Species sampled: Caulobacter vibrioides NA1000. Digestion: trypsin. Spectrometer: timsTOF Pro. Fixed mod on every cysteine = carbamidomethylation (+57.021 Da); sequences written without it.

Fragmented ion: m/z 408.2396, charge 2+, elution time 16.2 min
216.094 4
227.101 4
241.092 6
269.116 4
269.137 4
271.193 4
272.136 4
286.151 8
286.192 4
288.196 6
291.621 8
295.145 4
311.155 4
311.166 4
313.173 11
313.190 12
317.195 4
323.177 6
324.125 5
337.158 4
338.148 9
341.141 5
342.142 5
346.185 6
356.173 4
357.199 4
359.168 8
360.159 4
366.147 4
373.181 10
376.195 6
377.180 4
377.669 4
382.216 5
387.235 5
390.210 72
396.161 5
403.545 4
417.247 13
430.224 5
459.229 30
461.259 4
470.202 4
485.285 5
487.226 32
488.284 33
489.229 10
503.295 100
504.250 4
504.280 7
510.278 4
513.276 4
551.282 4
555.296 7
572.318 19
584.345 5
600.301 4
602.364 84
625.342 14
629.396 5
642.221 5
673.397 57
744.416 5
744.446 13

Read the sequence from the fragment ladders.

A precursor at m/z 408.2396 with charge 2+ means a neutral mass of 814.465 Da.

y series, reading in from the C-terminus, initial value water plus a proton (19.018):
y? 390.210: +371.192 = unidentified residues
y? 503.295: +113.085 = L/I
y? 602.364: +99.069 = V
y? 673.397: +71.033 = A
y? 744.446: +71.049 = A
Going from the last y ion to the whole peptide (MH+): 71.03 = A

So far the sequence reads AAAVL<gap 371.192>, with masses in place of the unread parts. I and L are not distinguished.

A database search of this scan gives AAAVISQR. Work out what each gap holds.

371.192: SQR, 371.192 by calculation
Total: 814.466 Da calculated, 814.465 Da from the precursor.

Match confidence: 0.99
Fragment assignments:
y2-NH3: 286.151
b4: 313.190
y3-NH3: 373.181
y3: 390.210
y4-H2O: 485.285
y4: 503.295
y5-H2O: 584.345
y5: 602.364
y6: 673.397
y7: 744.446
Probably mixed in: SRDQIHAEIR/3 at m/z 408.89, with b3 359.168, y3 417.247, b4 487.226, y4 488.284, y5 625.342